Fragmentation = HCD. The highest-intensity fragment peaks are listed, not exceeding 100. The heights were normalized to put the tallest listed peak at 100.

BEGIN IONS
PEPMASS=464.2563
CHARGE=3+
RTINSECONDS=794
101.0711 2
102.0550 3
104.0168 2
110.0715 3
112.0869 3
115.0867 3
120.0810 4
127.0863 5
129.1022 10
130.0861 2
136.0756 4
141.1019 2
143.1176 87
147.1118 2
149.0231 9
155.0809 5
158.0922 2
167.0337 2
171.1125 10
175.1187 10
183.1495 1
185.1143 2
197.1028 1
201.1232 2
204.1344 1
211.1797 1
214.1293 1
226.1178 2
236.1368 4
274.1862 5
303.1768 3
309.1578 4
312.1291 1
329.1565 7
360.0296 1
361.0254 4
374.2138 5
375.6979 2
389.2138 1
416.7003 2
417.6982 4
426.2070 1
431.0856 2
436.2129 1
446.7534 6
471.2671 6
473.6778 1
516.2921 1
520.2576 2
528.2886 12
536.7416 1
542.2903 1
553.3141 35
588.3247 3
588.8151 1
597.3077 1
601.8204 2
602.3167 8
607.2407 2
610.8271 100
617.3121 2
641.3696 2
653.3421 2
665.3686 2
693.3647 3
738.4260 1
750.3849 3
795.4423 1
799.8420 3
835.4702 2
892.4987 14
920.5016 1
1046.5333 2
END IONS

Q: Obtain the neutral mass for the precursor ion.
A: The m/z less the proton mass (1.00728), all multiplied by 3, is 1389.747 Da.

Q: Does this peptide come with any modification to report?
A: No, there is none to report.

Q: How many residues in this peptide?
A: Peptide length = 15 residues.

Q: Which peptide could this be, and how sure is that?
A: GIDGRPGPIGPAGAR
Estimated probability: 99%

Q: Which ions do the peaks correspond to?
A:
112.09,immonium R-NH3
127.09,int(PG-CO)
143.12,a2
155.08,int(PG)
158.09,y1-NH3
171.11,b2
175.12,y1
214.13,int(GR)
226.12,int(GPA)
236.14,y5 2+
303.18,y3
329.16,int(DGR)
374.21,y4
375.70,b8 2+
426.21,int(DGRP)
446.75,y10 2+
471.27,y5
516.29,y11-NH3 2+
528.29,y6
553.31,y12 2+
601.82,y13-H2O 2+
602.32,y13-NH3 2+
610.83,y13 2+
641.37,y7
653.34,b7
738.43,y8
750.38,b8
795.44,y9
892.50,y10
920.50,b10

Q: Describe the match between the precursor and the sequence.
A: Calculation gives m/z 464.2565, hence an error of -0.4 ppm.

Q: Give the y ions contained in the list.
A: y1, y3, y4, y5, y6, y7, y8, y9, y10, y12 and y13.

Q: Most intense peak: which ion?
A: That peak, m/z 610.8271, is y13 2+: the last 13 residues (DGRPGPIGPAGAR), charge 2+.

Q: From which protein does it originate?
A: Collagen alpha-2(I) chain (COL1A2, P08123), residues 472 to 486.